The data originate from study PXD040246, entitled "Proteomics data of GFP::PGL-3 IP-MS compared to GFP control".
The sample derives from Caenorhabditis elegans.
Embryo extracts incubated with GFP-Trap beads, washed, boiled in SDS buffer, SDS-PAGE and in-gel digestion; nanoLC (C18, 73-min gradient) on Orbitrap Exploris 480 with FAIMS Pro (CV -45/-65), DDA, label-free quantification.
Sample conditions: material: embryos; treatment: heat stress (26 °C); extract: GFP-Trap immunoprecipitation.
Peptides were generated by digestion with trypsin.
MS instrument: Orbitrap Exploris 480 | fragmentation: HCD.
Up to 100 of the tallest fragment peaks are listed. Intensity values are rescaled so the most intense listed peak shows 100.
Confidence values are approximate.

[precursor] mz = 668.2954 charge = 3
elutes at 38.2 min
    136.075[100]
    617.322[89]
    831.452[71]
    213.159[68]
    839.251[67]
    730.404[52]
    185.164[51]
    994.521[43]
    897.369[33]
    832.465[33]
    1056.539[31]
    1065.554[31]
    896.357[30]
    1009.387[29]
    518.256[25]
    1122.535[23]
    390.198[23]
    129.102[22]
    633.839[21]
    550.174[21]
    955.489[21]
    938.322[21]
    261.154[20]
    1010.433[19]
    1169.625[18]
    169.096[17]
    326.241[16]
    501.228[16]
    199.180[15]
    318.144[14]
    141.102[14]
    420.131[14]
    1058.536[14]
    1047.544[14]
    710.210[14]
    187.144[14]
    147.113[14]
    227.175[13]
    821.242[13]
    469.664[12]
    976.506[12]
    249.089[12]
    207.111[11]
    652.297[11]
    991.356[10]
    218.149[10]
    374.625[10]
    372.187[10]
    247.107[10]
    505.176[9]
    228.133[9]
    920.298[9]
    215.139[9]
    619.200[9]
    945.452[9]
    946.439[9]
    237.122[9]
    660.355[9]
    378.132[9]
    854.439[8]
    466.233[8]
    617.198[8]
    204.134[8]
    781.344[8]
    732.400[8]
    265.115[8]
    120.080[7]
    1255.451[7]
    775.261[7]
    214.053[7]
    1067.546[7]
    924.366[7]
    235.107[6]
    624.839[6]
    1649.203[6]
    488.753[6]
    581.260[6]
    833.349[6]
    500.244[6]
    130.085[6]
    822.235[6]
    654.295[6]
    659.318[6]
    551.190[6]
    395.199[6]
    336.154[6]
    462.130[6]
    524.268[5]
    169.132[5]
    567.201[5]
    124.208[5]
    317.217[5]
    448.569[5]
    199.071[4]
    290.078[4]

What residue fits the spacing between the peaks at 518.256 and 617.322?
The step is 99.066; valine (V) has residue mass 99.068 and matches it.

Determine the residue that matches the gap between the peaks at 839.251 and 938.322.
The difference is 99.071, which corresponds to valine (V), residue mass 99.068.

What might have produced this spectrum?
TM[+15.9949]EGDC[+57.0215]EVAYTIVQEGGK [very high]

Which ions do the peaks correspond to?
136.08 imm Y, 617.32 y6, 831.45 y8, 213.16 internal-IV, 839.25 b7, 730.40 y7, 185.16 internal-IV-CO, 994.52 y9, 1065.55 y10, 518.26 y5, 390.20 y4, 129.10 y1-H2O, 550.17 b5, 938.32 b8, 261.15 y3, 501.23 y5-NH3, 318.14 internal-AYT-H2O, 1047.54 y10-H2O, 710.21 b6, 187.14 internal-TI-CO, 147.11 y1, 821.24 b7-H2O, 976.51 y9-H2O, 249.09 b2, 207.11 internal-AY-CO, 991.36 b9-H2O, 372.19 y4-H2O, 228.13 internal-VQ, 920.30 b8-H2O, 215.14 internal-TI, 378.13 b3, 204.13 y2, 1255.45 b11-H2O, 235.11 internal-AY, 488.75 y9-H2O++, 500.24 y5-H2O, 130.09 y1-NH3, 336.15 internal-AYT, 462.13 internal-EGDC[+57.0215], 524.27 y10-H2O++, 290.08 internal-C[+57.0215]E